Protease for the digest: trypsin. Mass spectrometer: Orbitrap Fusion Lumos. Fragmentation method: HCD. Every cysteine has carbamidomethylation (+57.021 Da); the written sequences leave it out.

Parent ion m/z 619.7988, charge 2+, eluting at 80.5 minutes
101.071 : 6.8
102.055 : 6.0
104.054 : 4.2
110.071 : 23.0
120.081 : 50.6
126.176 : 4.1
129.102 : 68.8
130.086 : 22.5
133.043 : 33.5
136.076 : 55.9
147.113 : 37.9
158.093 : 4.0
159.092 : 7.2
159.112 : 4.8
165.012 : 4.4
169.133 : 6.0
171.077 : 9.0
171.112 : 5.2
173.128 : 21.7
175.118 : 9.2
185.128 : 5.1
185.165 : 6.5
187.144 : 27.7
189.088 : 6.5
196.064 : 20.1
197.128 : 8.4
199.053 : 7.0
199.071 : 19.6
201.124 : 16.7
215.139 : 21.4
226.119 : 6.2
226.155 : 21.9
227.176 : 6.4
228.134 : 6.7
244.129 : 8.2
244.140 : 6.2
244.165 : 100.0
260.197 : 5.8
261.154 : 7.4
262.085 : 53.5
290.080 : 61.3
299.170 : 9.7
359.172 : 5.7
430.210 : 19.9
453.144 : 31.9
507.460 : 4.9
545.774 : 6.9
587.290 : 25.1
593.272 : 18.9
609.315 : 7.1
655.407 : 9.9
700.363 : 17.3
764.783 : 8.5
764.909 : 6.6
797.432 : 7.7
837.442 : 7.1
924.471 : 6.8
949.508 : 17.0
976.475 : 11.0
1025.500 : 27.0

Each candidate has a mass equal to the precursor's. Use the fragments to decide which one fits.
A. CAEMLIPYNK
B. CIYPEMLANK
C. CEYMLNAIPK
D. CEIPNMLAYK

Option C.

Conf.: 99%
Assignments: y2 = 244.165 | y1-H2O = 129.102 | b2 = 290.080 | Imm-Y = 136.076 | a2 = 262.085 | y1 = 147.113 | a1 = 133.043 | b3 = 453.144 | y1-NH3 = 130.086 | y2-H2O = 226.155 | internal MLNA = 430.210 | y8 = 949.508 | y6 = 655.407 | internal LNA = 299.170 | internal LN = 228.134 | Imm-E = 102.055 | internal MLN = 359.172 | internal AI = 185.128 | Imm-M = 104.054